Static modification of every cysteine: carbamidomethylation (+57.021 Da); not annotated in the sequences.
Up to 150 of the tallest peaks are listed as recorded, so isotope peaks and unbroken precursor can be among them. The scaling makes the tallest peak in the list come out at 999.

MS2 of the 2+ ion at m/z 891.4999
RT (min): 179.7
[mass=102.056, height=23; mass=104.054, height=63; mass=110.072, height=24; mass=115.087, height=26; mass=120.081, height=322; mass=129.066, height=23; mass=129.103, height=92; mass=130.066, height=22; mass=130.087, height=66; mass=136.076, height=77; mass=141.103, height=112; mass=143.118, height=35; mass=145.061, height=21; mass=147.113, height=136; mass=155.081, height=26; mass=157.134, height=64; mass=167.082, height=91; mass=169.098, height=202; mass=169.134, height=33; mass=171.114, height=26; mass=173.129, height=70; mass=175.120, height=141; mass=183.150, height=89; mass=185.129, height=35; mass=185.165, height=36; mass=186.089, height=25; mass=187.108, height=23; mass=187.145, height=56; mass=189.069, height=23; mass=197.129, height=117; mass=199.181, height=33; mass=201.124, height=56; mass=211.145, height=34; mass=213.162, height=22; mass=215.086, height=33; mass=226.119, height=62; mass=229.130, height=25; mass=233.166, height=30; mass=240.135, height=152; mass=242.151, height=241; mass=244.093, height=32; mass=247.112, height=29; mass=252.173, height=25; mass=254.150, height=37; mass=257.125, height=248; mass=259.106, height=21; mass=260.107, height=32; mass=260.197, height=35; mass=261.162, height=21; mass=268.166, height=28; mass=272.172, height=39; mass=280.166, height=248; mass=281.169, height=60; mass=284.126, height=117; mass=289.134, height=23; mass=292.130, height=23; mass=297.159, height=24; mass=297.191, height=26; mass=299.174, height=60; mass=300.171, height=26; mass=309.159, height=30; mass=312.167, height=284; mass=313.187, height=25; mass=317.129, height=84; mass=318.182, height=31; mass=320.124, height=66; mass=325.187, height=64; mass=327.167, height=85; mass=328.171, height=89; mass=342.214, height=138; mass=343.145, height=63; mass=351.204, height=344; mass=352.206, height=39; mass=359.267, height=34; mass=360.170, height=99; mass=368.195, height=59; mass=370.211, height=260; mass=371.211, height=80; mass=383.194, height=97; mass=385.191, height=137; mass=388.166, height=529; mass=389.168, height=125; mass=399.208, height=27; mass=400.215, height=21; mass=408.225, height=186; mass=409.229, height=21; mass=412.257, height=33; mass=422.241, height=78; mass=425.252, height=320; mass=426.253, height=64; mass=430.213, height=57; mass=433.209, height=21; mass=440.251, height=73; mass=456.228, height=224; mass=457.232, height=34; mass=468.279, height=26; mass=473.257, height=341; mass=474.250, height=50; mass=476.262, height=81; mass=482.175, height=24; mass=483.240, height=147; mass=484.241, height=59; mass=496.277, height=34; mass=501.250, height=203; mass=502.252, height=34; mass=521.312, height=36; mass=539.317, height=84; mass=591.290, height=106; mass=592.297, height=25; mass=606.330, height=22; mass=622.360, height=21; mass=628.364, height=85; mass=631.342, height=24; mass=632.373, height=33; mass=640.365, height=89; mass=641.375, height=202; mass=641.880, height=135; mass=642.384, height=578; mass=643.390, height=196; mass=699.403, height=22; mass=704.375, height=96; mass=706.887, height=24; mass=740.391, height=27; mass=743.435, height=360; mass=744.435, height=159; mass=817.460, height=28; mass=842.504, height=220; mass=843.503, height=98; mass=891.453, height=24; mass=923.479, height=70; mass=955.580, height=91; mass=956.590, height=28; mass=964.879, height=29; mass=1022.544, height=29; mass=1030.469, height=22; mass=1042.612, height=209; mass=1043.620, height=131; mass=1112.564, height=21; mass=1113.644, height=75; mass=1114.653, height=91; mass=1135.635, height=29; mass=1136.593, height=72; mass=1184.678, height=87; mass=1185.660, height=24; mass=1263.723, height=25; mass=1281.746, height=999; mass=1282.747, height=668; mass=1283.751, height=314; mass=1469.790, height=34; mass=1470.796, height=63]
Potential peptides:
1) GAIAGMPAASLVTPADVIK	near certain
Mods: none; Formula: C79H136N20O24S; Calculated mass: 1780.9757 Da; Mass error: +5.4 ppm; Share of listed intensity explained: 51%; Backbone bonds with an ion: 15 of 18; Protein match: Electrogenic aspartate/glutamate antiporter SLC25A13, mitochondrial (SLC25A13, Q9UJS0); Protein positions: 527-545; Taxon: Homo sapiens; Residues whose order the peaks leave open: G1-A2, P14-D16
Peak annotations:
- 104.054: M immonium
- 129.066: b2
- 129.103: y1-H2O
- 130.087: y1-NH3
- 147.113: y1
- 240.135: internal-PAA
- 242.151: b3
- 260.107: internal-AGM
- 260.197: y2
- 284.126: internal-PAD
- 313.187: b4
- 327.167: internal-PAAS
- 342.214: a5
- 359.267: y3
- 370.211: b5
- 371.211: b5 isotope
- 383.194: internal-PADV
- 440.251: internal-PAASL
- 473.257: a6
- 483.240: b6-H2O
- 484.241: b6-H2O isotope
- 496.277: internal-PADVI
- 501.250: b6
- 502.252: b6 isotope
- 539.317: internal-PAASLV
- 632.373: y13-H2O++
- 641.375: y13++
- 641.880: y13++ isotope
- 642.384: y6
- 643.390: y6 isotope
- 706.887: y14++
- 740.391: b9
- 743.435: y7
- 744.435: y7 isotope
- 842.504: y8
- 843.503: y8 isotope
- 955.580: y9
- 956.590: y9 isotope
- 1042.612: y10
- 1043.620: y10 isotope
- 1113.644: y11
- 1114.653: y11 isotope
- 1184.678: y12
- 1263.723: y13-H2O
- 1281.746: y13
- 1282.747: y13 isotope
- 1283.751: y13 2nd isotope
- 1469.790: y15

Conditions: The sample under study is from Homo sapiens. Sample conditions: method: Q Exactive, LC-MS/MS. Fragmentation by HCD.